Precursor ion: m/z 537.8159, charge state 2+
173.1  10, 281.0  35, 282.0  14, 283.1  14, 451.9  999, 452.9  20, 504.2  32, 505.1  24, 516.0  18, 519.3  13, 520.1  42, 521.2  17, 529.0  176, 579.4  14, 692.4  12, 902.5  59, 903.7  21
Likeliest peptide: ATPIIM[Oxidation]LTAK [very likely]
Chemical formula: C48H87N11O14S
Monoisotopic mass: 1073.6155 Da
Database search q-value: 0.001
Protein match: Transcriptional regulatory protein ResD (resD, P35163)
Position in protein: 77-86
Order not fixed by the main ion series: A1-T2, P3-K10
Ions assigned: b2 at 173.1, y5-H2O++ at 281.0, y8++ at 451.9, precursor-H2O++ at 529.0, y8 at 902.5, y8 iso1 at 903.7

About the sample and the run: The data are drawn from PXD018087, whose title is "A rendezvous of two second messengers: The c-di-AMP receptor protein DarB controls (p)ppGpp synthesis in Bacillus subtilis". The origin of the sample is Bacillus subtilis subsp. subtilis str. 168. Experimental condition: strain: 168; material: affinity pull-down eluate; extract: SDS-PAGE gel band, in-gel trypsin digest. The proteins were cleaved with trypsin. The technique used to fragment the peptides was CID. The fragment scans are low resolution (about ±0.5 m/z).